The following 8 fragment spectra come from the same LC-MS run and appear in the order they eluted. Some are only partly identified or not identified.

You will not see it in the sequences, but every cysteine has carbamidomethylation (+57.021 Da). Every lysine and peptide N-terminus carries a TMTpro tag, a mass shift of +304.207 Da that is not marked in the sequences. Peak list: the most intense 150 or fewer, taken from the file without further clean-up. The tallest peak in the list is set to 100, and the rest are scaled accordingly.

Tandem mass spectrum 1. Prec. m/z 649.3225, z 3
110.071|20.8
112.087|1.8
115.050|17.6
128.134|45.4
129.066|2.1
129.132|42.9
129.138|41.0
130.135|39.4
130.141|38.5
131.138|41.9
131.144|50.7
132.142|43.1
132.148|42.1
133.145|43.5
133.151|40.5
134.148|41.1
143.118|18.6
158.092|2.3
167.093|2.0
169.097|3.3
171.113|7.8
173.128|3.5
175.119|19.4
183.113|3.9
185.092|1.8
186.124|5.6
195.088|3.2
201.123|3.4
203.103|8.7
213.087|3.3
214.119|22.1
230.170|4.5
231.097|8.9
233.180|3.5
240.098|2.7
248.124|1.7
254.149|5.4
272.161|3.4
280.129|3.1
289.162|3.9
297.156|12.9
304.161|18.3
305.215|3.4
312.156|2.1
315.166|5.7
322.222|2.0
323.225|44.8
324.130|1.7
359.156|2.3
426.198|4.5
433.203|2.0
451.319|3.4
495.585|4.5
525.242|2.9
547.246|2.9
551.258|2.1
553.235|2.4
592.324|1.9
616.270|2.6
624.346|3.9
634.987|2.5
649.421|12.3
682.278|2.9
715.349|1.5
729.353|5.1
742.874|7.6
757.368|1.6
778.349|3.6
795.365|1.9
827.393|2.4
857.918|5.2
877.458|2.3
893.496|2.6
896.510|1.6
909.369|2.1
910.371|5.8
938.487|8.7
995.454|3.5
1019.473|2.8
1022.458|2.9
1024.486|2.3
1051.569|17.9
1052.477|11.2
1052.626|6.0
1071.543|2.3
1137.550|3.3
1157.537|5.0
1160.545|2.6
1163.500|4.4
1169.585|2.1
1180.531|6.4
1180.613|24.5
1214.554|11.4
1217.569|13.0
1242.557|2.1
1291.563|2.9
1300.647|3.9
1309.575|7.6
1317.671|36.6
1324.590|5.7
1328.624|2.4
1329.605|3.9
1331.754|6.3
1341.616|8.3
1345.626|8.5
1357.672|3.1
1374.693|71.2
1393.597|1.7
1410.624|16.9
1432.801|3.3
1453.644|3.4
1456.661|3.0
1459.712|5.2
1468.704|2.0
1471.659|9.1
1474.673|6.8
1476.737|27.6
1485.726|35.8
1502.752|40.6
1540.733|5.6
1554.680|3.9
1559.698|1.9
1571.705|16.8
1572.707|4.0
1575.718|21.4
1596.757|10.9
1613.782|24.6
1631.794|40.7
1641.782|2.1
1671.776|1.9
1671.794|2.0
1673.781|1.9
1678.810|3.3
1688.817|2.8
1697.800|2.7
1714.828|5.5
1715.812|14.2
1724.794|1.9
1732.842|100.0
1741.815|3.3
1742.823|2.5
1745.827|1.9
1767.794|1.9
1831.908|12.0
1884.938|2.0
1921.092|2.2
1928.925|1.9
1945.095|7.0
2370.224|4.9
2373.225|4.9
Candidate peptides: no confident match

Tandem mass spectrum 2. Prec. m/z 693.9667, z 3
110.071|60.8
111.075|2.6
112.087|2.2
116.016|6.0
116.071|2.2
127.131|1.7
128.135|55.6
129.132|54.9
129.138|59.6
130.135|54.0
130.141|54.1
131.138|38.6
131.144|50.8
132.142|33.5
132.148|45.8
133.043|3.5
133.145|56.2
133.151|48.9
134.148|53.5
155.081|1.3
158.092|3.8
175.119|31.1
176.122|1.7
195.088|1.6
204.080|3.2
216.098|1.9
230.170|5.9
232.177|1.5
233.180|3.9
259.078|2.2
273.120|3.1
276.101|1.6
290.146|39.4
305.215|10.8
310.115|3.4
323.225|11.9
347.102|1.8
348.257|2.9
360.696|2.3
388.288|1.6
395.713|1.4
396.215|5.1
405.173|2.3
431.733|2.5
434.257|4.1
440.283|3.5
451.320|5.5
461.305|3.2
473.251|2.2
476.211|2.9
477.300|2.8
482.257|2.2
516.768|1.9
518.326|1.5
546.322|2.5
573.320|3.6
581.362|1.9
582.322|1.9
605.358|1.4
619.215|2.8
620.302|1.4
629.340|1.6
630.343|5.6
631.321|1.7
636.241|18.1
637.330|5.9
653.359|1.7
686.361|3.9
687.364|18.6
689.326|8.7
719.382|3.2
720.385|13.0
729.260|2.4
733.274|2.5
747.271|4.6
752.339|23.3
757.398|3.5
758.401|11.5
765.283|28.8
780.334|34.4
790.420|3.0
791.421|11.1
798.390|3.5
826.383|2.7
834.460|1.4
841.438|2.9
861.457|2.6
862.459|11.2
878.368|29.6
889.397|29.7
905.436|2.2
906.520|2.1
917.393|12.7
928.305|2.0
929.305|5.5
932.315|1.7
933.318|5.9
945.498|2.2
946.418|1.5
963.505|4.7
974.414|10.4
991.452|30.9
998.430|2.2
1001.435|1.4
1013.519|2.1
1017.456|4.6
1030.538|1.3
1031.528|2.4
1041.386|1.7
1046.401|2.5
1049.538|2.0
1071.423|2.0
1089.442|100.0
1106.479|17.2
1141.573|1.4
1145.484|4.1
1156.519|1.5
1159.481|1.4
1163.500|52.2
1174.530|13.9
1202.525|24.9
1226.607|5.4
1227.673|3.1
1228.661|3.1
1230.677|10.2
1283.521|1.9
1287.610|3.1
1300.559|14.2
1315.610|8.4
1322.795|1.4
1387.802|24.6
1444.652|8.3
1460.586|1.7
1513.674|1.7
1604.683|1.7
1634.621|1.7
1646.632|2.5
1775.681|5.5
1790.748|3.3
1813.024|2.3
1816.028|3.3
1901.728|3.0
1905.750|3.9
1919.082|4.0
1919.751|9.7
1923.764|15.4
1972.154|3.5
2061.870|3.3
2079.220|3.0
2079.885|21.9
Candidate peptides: no reliable match

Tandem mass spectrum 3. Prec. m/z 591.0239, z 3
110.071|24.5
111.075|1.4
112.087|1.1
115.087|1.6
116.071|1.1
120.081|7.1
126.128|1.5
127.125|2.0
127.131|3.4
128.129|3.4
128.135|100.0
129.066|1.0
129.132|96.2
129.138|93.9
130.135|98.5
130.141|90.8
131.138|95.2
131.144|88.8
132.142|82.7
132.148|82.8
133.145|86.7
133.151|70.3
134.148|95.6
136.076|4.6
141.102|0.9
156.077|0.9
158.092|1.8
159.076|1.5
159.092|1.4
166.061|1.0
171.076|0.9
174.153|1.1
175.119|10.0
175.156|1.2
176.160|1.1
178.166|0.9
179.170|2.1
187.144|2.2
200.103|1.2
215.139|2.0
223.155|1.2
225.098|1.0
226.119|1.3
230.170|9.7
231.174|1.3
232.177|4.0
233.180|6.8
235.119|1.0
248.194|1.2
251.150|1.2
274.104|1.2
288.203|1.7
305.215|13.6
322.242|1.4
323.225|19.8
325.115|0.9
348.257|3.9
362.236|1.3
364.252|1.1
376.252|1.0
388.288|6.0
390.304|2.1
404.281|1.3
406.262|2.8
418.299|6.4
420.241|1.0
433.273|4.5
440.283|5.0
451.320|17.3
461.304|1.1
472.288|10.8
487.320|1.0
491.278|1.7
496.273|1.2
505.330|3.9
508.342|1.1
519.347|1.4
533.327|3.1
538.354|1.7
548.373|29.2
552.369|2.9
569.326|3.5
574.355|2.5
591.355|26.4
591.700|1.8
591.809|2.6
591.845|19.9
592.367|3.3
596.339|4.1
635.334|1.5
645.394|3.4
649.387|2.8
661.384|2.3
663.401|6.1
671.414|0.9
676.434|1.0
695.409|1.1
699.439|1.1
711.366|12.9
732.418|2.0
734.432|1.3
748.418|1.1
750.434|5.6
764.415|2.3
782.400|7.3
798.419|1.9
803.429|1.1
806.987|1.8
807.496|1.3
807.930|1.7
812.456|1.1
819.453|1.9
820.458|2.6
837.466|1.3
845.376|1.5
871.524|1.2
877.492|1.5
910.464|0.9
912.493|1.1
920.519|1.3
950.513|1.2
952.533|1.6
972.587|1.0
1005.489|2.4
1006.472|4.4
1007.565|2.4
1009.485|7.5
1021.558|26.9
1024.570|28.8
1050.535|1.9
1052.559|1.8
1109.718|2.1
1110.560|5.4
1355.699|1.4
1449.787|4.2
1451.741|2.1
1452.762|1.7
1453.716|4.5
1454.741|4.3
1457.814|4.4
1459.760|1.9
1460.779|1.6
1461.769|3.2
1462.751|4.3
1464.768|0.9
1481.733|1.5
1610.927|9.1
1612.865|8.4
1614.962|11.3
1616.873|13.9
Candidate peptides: no reliable match

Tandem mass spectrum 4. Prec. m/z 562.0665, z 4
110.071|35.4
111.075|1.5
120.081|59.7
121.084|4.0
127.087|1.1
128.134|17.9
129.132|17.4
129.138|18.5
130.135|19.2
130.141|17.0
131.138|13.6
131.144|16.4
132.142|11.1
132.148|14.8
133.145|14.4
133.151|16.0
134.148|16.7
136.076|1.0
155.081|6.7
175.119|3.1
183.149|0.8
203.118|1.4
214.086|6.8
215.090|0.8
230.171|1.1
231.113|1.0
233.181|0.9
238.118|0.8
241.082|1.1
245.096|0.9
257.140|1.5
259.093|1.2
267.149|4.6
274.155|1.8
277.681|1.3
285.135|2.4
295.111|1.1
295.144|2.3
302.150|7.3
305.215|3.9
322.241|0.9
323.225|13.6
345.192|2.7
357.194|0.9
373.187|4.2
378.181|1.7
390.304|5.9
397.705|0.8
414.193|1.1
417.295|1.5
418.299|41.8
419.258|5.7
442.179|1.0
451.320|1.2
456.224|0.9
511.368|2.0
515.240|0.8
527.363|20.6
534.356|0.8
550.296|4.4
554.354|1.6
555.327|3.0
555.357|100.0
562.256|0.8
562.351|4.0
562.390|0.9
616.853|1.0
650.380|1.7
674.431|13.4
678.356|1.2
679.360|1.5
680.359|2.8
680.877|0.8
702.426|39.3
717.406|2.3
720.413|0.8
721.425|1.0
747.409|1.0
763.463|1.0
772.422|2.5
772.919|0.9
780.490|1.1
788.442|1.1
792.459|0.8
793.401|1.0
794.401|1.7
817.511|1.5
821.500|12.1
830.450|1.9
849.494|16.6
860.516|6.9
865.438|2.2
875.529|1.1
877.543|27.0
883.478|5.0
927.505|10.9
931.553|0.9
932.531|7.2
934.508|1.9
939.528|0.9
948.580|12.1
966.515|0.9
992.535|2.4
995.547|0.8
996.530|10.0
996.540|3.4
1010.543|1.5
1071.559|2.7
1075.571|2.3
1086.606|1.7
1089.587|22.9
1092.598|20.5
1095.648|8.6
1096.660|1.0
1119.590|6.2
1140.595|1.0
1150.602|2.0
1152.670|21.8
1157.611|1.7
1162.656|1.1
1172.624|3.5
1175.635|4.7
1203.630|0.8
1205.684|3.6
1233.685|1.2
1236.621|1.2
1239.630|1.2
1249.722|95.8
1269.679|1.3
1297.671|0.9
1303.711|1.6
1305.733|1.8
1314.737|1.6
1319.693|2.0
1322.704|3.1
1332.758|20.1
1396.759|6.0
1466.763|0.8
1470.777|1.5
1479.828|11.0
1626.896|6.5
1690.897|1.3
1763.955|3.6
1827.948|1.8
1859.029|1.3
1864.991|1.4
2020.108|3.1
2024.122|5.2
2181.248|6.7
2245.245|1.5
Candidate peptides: unassigned

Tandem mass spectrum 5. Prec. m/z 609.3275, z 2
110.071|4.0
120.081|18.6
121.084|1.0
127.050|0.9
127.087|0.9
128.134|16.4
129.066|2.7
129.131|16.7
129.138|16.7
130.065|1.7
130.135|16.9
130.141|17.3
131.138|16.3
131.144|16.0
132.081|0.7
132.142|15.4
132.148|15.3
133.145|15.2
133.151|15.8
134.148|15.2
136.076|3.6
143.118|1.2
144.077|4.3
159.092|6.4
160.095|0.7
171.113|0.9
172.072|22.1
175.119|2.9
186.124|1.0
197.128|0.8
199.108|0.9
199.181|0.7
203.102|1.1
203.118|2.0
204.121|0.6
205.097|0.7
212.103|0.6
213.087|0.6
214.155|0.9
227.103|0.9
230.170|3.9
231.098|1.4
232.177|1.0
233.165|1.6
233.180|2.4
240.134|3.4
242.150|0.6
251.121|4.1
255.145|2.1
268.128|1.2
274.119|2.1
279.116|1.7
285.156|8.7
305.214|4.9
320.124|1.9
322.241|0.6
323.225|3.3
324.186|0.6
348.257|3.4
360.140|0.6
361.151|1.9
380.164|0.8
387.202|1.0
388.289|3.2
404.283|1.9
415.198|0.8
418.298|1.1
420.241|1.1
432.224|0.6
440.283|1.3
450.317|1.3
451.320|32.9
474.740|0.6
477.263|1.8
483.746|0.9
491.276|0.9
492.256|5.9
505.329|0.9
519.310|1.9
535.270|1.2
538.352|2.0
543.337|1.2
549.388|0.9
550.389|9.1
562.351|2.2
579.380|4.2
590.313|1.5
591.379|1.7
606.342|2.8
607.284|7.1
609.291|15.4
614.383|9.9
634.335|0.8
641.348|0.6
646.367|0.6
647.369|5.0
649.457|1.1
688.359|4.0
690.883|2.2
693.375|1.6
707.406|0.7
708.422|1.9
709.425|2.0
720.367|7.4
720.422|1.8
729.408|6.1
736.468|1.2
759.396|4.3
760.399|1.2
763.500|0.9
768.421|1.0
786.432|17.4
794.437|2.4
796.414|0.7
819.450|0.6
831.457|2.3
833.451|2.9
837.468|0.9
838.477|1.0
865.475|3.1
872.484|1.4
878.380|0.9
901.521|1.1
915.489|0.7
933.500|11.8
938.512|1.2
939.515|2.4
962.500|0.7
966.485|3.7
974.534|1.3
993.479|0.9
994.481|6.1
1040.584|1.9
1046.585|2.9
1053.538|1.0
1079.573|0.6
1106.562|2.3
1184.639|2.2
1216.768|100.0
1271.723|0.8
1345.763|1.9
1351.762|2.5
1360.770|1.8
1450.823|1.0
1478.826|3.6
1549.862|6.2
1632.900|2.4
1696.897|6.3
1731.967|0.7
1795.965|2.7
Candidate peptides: unidentified

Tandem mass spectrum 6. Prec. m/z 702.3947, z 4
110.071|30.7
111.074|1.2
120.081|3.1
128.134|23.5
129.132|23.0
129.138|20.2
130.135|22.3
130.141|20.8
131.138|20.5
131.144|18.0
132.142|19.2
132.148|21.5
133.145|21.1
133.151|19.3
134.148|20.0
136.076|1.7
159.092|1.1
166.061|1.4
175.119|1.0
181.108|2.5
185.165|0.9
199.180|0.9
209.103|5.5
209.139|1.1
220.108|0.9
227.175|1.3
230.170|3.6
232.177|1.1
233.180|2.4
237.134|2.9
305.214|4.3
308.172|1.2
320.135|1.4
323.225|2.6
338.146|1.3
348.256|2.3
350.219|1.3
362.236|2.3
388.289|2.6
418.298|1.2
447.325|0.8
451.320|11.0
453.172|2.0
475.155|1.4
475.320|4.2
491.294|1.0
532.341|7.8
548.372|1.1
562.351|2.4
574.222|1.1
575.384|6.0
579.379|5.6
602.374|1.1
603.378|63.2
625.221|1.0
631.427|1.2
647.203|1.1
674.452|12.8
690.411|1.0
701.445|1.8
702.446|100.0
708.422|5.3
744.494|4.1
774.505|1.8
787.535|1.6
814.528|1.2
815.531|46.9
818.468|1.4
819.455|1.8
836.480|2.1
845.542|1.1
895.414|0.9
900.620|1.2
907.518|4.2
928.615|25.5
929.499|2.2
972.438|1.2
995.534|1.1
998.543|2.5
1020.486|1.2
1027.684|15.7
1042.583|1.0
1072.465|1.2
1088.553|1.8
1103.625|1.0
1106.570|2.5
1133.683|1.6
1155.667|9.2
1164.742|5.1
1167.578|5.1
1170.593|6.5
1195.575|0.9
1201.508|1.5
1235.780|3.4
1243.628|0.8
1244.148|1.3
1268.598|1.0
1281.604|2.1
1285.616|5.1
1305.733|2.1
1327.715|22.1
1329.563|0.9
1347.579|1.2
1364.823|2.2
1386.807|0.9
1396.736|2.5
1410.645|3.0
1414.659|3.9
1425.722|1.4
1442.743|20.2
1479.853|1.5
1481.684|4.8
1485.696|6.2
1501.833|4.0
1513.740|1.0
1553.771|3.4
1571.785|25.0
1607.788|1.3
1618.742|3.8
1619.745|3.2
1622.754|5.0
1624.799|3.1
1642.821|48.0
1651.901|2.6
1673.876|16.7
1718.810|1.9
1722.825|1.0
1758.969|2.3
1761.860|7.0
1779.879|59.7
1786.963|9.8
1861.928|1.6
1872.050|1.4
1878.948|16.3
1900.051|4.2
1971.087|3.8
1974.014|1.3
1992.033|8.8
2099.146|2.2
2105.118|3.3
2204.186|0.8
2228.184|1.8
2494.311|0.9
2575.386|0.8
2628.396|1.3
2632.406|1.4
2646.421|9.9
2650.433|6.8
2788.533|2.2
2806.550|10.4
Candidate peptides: no reliable match

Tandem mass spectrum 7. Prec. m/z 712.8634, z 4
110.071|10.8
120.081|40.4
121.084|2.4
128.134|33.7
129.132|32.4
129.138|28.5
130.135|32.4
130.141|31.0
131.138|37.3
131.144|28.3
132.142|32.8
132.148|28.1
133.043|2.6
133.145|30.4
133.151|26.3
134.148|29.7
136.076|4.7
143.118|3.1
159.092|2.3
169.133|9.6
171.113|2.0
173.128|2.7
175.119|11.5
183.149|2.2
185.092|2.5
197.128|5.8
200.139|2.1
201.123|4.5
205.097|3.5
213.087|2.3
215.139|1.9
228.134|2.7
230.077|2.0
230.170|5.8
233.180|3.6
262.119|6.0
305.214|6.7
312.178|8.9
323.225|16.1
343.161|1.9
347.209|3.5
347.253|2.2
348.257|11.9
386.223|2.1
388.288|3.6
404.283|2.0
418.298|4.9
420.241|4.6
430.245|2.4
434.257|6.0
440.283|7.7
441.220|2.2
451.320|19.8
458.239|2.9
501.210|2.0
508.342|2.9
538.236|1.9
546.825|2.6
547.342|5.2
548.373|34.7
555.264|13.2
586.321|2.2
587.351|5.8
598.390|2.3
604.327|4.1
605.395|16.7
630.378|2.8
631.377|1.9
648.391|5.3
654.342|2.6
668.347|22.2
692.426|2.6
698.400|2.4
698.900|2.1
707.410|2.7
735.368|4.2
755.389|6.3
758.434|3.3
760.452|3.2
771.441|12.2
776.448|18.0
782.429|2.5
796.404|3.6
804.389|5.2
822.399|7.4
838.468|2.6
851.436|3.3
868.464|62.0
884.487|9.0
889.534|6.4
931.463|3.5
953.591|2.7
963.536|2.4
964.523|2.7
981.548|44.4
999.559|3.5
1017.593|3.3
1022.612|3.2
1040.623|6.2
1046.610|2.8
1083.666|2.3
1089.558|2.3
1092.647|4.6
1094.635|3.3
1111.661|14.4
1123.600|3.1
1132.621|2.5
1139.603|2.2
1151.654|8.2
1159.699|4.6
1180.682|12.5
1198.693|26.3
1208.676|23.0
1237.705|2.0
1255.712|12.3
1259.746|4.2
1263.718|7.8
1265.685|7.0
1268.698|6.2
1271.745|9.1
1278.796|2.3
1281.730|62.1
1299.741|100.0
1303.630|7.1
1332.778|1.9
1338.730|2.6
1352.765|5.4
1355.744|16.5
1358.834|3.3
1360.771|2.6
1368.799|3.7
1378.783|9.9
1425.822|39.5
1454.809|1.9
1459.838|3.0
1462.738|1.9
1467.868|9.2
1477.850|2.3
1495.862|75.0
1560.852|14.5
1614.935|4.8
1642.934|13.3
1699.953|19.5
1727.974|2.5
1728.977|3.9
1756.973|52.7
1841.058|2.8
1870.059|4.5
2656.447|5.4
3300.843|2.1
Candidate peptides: no confident match

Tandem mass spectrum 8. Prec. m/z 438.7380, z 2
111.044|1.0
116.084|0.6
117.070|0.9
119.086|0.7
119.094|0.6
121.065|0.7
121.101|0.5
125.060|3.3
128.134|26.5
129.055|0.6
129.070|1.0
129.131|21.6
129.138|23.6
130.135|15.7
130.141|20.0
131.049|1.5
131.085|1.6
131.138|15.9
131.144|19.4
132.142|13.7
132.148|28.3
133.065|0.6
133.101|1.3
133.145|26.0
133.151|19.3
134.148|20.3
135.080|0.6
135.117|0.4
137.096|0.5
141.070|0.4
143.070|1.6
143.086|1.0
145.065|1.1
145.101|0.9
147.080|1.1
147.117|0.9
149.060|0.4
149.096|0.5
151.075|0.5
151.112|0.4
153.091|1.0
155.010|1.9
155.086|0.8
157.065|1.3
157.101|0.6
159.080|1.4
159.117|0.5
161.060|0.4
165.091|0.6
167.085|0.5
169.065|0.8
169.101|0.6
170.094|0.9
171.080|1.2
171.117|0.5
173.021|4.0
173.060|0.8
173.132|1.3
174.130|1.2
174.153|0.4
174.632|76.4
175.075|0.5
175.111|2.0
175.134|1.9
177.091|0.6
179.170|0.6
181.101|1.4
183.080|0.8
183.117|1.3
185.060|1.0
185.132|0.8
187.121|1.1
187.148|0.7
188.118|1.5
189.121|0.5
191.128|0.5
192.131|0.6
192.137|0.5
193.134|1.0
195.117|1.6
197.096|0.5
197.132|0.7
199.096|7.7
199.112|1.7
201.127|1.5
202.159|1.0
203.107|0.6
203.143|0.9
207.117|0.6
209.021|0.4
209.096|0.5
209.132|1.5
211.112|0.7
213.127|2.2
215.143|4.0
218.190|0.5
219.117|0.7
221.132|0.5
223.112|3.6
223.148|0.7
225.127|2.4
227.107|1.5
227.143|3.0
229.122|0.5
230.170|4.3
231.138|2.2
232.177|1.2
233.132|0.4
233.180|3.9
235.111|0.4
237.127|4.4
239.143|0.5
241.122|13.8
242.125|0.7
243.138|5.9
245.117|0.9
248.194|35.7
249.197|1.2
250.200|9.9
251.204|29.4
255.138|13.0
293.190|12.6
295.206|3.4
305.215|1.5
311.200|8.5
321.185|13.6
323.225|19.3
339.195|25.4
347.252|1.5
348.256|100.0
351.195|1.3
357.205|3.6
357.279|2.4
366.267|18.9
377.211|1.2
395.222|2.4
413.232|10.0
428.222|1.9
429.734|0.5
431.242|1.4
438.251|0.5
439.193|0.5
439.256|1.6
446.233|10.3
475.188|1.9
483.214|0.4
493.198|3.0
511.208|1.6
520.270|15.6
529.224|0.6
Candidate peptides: no peptide assigned

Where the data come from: The biological material was derived from Rattus norvegicus. The sample: material: hippocampus; time: aged (70 weeks old at start); tmt mix: ethanol gavage and water gavage rats; fraction: 2. Proteolysis: trypsin. Tandem mass spectra were obtained on Q Exactive HF.